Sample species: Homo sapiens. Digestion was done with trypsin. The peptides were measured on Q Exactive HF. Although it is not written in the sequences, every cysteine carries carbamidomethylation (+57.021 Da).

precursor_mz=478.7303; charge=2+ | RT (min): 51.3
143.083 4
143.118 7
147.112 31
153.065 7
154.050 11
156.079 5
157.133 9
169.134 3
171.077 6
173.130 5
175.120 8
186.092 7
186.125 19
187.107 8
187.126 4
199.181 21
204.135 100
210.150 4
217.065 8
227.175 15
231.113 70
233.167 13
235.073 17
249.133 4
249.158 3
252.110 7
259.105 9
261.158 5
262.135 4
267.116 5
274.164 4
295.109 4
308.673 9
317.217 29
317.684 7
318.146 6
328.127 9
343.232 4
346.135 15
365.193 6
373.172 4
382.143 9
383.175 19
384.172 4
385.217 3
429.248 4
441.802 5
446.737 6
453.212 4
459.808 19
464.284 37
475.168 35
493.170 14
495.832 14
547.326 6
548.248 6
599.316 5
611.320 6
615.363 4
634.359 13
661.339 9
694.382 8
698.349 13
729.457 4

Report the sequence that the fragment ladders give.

Converting the precursor at m/z 478.7303 (2+) to neutral mass gives 955.446 Da.

y ladder, starting at 19.018 for water plus a proton, read from the C-terminus:
y1 147.112: +128.094 = K
y2 204.135: +57.023 = G
y3 317.217: +113.082 = L/I
y4 464.284: +147.067 = F
y5 611.320: +147.036 = M(+15.99)
y6 698.349: +87.029 = S
Step from the last y ion to MH+: 258.10 = perhaps E + E

b series, read from the N-terminus, starting from a proton (1.007):
b2 259.105: +258.098 = perhaps E + E
b3 346.135: +87.030 = S
b4 493.170: +147.035 = M(+15.99)

Partial sequence: <258.098>SM[Oxidation]FLGK. Read L as L or I.

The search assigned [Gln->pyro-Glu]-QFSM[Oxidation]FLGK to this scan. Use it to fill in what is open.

- [Gln->pyro-Glu]-QF: calculated 258.100, observed 258.098
The whole peptide comes to 955.447 Da, against 955.446 measured.

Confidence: 0.99
Peak annotations: {"y1": 147.11, "y2-NH3": 187.11, "y2": 204.14, "internal SM[Oxidation]-H2O": 217.07, "a2": 231.11, "internal SM[Oxidation]": 235.07, "b2": 259.11, "internal FL": 261.16, "internal M[Oxidation]F-CO": 267.12, "internal M[Oxidation]F": 295.11, "y3": 317.22, "a3": 318.15, "b3-H2O": 328.13, "b3": 346.14, "internal FSM[Oxidation]": 382.14, "y4": 464.28, "b4-H2O": 475.17, "b4": 493.17, "y5": 611.32, "y6": 698.35}